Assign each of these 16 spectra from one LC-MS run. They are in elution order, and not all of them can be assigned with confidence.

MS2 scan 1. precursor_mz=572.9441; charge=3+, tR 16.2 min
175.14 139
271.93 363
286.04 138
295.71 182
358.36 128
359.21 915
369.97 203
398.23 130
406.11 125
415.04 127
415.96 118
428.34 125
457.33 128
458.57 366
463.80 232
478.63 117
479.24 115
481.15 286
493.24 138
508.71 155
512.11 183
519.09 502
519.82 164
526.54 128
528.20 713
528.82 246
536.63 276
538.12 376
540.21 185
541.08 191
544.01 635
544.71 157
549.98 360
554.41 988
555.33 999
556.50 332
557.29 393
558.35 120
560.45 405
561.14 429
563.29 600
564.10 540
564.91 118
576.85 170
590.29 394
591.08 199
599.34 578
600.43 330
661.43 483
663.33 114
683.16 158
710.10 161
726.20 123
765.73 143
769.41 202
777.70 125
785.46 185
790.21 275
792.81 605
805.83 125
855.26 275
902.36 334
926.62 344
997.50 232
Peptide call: not identified
Observed mass: 1715.810 Da

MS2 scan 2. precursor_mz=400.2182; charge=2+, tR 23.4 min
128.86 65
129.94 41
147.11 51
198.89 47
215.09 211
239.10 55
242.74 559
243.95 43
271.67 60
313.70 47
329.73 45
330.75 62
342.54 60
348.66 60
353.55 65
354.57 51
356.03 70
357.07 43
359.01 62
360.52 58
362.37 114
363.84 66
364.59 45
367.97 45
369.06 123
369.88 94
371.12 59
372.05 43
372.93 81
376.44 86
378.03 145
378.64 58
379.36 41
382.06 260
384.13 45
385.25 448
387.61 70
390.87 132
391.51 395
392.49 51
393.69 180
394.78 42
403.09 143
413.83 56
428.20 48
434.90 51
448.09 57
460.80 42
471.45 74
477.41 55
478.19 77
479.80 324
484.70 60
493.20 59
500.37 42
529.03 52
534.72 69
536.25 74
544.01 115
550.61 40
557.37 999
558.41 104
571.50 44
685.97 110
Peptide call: LEGDLPR
How sure: weak
Competing matches: none
Observed mass: 798.422 Da
Ion assignments: 385.25 = y3; 557.37 = y5; 685.97 = y6; 242.74 = b2; 215.09 = a2; 391.51 = parent-H2O^2; 558.41 = y5 isotope

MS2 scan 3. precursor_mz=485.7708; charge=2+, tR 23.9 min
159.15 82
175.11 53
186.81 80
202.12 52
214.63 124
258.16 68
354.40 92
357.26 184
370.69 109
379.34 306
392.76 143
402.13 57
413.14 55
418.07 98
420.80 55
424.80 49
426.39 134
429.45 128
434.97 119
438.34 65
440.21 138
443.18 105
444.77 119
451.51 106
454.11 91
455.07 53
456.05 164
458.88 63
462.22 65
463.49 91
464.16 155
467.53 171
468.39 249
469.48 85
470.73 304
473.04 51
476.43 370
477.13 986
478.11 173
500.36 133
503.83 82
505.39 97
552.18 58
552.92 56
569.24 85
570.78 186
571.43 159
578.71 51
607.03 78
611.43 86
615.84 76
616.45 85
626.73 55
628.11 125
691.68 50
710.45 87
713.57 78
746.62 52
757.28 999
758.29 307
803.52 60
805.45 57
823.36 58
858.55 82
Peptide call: GEAPTIVAGR
How sure: moderate
Competing matches: none
Observed mass: 969.527 Da
Ion assignments: 175.11 = y1; 402.13 = y4; 616.45 = y6; 713.57 = y7; 357.26 = y7^2; 392.76 = y8^2; 258.16 = b3; 456.05 = b5; 569.24 = b6; 438.34 = b5-H2O; 159.15 = a2; 477.13 = parent-H2O^2

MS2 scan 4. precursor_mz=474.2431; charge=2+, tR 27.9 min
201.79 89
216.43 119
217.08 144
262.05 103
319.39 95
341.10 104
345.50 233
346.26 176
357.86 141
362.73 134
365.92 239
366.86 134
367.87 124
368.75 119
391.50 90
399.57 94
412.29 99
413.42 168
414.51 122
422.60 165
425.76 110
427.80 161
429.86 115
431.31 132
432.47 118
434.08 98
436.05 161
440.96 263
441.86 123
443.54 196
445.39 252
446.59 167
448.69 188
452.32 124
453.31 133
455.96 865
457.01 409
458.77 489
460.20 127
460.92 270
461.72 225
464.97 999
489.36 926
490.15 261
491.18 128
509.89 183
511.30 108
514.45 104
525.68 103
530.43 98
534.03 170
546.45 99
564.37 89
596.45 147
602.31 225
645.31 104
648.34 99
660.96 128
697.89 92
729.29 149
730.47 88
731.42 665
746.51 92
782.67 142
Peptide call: TDEIGGLSR
How sure: moderate
Competing matches: none
Observed mass: 946.472 Da
Ion assignments: 262.05 = y2; 489.36 = y5; 602.31 = y6; 731.42 = y7; 217.08 = b2; 464.97 = parent-H2O^2

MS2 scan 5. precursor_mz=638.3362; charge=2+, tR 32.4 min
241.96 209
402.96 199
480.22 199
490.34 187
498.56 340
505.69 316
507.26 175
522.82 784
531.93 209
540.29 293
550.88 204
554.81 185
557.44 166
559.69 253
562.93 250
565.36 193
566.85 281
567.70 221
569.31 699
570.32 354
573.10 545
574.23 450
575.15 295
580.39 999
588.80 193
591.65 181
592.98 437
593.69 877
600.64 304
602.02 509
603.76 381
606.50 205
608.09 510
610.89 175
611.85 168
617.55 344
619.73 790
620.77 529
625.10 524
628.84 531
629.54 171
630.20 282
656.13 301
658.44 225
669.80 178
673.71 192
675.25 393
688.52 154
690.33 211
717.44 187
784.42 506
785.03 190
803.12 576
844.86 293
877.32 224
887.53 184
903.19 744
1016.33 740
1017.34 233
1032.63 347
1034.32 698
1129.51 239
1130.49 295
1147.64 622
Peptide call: KLMEGEDAAAIK
How sure: strong
Competing matches: none
Precursor mass error: +3.0 ppm
Observed mass: 1274.658 Da
Ion assignments: 717.44 = y7; 903.19 = y9; 1034.32 = y10; 1147.64 = y11; 241.96 = b2; 803.12 = b7; 1016.33 = b10; 1129.51 = b11; 1130.49 = y11-NH3; 565.36 = b11^2 or y11-H2O^2; 628.84 = parent-H2O^2; 1017.34 = b10 isotope

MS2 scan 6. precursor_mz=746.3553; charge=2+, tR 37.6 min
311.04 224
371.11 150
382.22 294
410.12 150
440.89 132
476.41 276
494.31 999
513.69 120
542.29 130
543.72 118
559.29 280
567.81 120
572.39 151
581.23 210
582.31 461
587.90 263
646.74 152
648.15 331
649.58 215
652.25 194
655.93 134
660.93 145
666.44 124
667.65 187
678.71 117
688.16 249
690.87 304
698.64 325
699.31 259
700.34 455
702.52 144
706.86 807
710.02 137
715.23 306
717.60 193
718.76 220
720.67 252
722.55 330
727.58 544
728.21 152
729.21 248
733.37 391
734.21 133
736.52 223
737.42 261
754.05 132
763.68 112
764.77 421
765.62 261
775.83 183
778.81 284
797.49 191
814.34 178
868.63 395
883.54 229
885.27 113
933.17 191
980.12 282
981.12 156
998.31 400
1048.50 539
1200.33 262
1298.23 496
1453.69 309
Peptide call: TNNNDPTQIPSYK
How sure: moderate
Competing matches: none
Observed mass: 1490.696 Da
Ion assignments: 494.31 = y4; 1048.50 = y9; 559.29 = b5; 885.27 = b8; 998.31 = b9; 542.29 = b5-NH3; 737.42 = parent-H2O^2

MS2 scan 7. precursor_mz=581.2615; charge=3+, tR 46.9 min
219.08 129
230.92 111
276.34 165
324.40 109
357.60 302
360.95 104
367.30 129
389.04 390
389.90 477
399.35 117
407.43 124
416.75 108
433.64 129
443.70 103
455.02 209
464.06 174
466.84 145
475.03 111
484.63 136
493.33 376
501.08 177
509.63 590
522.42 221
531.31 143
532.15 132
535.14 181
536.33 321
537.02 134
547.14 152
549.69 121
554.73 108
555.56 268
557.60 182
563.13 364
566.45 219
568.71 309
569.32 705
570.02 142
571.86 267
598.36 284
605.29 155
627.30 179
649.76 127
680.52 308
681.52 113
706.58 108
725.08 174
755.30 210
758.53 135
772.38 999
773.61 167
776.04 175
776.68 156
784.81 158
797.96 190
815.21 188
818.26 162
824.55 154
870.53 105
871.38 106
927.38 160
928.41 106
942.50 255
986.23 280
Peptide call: none found
Observed mass: 1740.763 Da

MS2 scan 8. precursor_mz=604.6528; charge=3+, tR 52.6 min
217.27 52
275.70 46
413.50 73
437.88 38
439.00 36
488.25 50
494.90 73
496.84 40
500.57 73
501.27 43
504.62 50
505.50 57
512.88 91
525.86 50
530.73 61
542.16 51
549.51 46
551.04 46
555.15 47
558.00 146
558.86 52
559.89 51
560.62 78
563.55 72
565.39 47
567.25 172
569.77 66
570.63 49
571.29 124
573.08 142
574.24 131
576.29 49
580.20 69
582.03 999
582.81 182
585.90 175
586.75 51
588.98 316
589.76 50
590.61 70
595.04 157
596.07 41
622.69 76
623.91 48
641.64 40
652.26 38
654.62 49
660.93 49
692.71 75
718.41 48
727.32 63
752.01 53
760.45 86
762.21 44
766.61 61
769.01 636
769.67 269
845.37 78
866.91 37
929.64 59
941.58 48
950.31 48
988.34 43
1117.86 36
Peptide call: TC[+71.0371]PHGKEDRVILSGTK
How sure: weak
Competing matches: none
Observed mass: 1810.937 Da
Ion assignments: 494.90 = y9^2; 769.01 = y14^2; 571.29 = y15^3; 567.25 = b5; 588.98 = b10-H2O^2

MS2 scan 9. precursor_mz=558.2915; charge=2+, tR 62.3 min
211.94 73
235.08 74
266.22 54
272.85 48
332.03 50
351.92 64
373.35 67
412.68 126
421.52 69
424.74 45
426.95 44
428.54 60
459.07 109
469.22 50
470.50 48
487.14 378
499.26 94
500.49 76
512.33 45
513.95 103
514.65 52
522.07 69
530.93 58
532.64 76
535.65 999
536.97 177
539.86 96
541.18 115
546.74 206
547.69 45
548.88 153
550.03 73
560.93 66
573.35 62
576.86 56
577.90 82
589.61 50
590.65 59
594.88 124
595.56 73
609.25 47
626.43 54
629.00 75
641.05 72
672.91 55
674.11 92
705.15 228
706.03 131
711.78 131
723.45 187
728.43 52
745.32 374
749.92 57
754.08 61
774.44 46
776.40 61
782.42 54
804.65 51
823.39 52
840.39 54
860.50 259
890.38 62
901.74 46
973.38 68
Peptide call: AALDPQMLEK
How sure: moderate
Competing matches: none
Observed mass: 1114.568 Da
Ion assignments: 745.32 = y6; 860.50 = y7; 973.38 = y8; 487.14 = y8^2; 840.39 = b8; 728.43 = y6-NH3; 513.95 = y9-H2O^2; 823.39 = b8-NH3

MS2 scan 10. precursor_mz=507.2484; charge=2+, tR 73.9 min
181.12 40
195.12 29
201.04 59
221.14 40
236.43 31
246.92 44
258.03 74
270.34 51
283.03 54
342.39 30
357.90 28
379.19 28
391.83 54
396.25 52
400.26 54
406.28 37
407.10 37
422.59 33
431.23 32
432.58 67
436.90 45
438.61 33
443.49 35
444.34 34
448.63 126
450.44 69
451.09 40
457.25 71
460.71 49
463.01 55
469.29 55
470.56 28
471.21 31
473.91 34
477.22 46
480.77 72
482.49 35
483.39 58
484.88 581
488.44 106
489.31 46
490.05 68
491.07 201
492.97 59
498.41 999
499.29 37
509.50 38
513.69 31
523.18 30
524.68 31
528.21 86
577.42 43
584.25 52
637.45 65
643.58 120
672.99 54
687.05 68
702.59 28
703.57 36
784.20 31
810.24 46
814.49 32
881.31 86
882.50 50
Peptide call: QELDAYFK
How sure: weak
Competing matches: none
Observed mass: 1012.482 Da
Ion assignments: 457.25 = y3; 528.21 = y4; 643.58 = y5; 258.03 = b2; 498.41 = parent-H2O^2

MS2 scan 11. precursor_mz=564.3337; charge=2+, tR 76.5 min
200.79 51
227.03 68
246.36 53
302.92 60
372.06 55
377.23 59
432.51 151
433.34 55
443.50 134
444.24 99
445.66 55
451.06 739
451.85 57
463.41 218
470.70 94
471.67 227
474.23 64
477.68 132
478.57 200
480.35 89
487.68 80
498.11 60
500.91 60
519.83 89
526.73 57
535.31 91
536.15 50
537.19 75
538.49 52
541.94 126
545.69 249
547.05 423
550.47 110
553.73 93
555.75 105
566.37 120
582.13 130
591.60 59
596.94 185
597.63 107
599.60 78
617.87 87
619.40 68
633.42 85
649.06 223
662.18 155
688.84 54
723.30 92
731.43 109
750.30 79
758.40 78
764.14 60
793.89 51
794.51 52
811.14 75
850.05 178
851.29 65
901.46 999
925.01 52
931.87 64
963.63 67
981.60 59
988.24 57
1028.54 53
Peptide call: no peptide assigned
Observed mass: 1126.653 Da

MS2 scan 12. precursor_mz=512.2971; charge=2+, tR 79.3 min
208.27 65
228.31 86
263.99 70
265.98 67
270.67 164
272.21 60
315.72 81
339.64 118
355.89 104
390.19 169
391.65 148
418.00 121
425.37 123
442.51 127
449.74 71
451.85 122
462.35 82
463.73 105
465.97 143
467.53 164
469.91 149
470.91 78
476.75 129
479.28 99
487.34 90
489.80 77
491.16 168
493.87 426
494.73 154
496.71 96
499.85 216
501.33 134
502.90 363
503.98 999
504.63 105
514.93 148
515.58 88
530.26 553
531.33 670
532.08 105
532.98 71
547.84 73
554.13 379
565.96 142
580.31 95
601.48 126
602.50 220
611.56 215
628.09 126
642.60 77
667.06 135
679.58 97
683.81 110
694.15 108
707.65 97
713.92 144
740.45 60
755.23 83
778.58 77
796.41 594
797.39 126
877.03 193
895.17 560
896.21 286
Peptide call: KVEIPFYK
How sure: moderate
Competing matches: none
Observed mass: 1022.580 Da
Ion assignments: 554.13 = y4; 667.06 = y5; 796.41 = y6; 895.17 = y7; 469.91 = b4; 502.90 = parent-H2O^2; 503.98 = parent-NH3^2; 797.39 = y6 isotope; 896.21 = y7 isotope

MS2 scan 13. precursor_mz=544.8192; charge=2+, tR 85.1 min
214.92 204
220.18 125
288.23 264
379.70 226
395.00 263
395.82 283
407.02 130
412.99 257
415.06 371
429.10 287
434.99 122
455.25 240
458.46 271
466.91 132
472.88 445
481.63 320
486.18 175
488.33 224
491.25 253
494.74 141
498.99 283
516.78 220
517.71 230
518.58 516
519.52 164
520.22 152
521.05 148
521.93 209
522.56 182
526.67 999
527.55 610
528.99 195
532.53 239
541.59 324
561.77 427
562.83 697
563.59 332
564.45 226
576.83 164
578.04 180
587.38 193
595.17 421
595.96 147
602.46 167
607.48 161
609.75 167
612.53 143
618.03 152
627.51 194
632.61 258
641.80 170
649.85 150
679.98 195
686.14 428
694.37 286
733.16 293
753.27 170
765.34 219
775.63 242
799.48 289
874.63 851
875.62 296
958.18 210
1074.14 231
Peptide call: TLVTSALLDR
How sure: moderate
Competing matches: none
Observed mass: 1087.624 Da
Ion assignments: 587.38 = y5; 874.63 = y8; 214.92 = b2; 415.06 = b4; 686.14 = b7; 799.48 = b8; 875.62 = y8 isotope

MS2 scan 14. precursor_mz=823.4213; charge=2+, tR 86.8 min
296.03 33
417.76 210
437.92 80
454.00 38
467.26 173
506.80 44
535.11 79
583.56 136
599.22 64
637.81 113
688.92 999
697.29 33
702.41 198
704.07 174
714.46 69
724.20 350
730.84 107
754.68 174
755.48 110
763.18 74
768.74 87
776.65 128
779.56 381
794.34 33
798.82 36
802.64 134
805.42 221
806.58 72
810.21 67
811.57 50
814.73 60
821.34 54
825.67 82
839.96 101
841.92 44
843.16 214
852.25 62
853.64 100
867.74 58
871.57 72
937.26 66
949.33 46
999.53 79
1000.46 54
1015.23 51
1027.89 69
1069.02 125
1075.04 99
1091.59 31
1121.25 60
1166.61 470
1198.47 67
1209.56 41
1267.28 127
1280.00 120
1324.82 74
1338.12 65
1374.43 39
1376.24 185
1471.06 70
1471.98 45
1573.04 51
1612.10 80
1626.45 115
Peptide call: VVAPLPSDGNTAYWR
How sure: strong
Competing matches: none
Precursor mass error: +1.2 ppm
Observed mass: 1644.828 Da
Ion assignments: 1166.61 = y10; 688.92 = y12^2; 724.20 = y13^2; 779.56 = b8

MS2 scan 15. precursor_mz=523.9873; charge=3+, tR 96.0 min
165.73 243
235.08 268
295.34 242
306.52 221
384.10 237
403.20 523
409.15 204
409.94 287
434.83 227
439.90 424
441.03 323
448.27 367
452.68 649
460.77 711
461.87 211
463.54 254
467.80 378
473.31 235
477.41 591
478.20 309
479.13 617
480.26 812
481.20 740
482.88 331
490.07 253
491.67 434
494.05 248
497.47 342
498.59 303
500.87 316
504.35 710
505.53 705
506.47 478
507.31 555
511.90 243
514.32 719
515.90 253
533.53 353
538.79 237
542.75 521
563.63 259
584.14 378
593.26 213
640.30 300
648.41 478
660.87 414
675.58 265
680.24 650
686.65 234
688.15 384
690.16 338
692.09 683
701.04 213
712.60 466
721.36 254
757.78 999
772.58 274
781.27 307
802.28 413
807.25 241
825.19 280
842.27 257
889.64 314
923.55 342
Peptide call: none found
Observed mass: 1568.940 Da

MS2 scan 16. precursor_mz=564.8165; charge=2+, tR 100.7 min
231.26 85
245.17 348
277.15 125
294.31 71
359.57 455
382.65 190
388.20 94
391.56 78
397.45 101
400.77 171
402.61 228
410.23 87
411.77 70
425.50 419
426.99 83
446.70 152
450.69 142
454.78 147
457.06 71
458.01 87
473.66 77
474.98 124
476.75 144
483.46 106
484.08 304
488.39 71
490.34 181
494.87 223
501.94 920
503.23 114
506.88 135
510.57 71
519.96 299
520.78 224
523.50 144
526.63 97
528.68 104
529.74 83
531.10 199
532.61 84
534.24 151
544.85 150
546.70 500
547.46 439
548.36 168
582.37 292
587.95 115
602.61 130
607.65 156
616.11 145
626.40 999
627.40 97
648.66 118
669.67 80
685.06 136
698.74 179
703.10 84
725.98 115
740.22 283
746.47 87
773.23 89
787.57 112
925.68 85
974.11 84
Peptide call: unassigned
Observed mass: 1127.618 Da

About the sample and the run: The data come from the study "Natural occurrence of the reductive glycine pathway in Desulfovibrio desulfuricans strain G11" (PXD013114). The specimen is from Desulfovibrio falkowii. The sample: strain: G11 (DSM 7057); material: cells; medium: heterotrophic (acetate/H2/CO2/sulphate); time: late exponential phase. Digest: trypsin. Which instrument and fragmentation? LTQ Orbitrap and CID. Expect fragment mass errors of up to 0.5 m/z.